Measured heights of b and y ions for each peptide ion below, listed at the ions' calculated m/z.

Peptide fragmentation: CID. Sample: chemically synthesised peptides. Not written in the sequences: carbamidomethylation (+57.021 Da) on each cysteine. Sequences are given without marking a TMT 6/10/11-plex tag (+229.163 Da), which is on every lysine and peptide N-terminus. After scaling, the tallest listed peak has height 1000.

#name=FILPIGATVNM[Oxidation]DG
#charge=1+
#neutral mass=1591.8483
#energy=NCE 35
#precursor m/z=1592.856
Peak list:
1) 490.323	304 <b2+>
2) 603.407	1000 <b3+>
3) 700.460	43 <b4+>
4) 780.319	87 <y8+>
5) 813.544	739 <b5+>
6) 870.565	435 <b6+>
7) 893.403	87 <y9+>
8) 941.602	478 <b7+>
9) 990.456	522 <y10+>
10) 1042.650	478 <b8+>
11) 1103.540	217 <y11+>
12) 1141.718	522 <b9+>
13) 1216.624	87 <y12+>
14) 1255.761	522 <b10+>
15) 1402.797	217 <b11+>
16) 1517.823	826 <b12+>
$$$$

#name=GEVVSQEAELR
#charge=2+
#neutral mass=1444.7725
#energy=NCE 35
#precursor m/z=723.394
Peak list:
1) 287.192	130 <b1+>
2) 288.203	500 <y2+>
3) 373.196	10 <y6++>
4) 416.234	800 <b2+>
5) 417.246	170 <y3+>
6) 488.283	820 <y4+>
7) 515.303	760 <b3+>
8) 580.301	30 <y10++>
9) 614.371	970 <b4+>
10) 617.325	110 <y5+>
11) 701.403	460 <b5+>
12) 745.384	100 <y6+>
13) 829.462	300 <b6+>
14) 832.416	470 <y7+>
15) 931.484	560 <y8+>
16) 958.504	910 <b7+>
17) 1029.541	280 <b8+>
18) 1030.553	690 <y9+>
19) 1158.584	1000 <b9+>
20) 1159.595	670 <y10+>
21) 1271.668	390 <b10+>
$$$$

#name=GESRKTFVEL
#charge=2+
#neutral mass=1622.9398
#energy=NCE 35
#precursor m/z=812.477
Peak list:
1) 287.192	10 <b1+>
2) 416.234	80 <b2+>
3) 503.266	10 <b3+>
4) 508.816	30 <b5++>
5) 559.340	30 <b6++>
6) 561.348	10 <y7++>
7) 604.864	150 <y8++>
8) 632.874	160 <b7++>
9) 659.367	80 <b4+>
10) 669.385	60 <y9++>
11) 682.409	420 <b8++>
12) 746.930	1000 <b9++>
13) 965.587	50 <y6+>
14) 1208.720	70 <y8+>
15) 1264.741	10 <b7+>
16) 1337.763	20 <y9+>
17) 1363.810	10 <b8+>
$$$$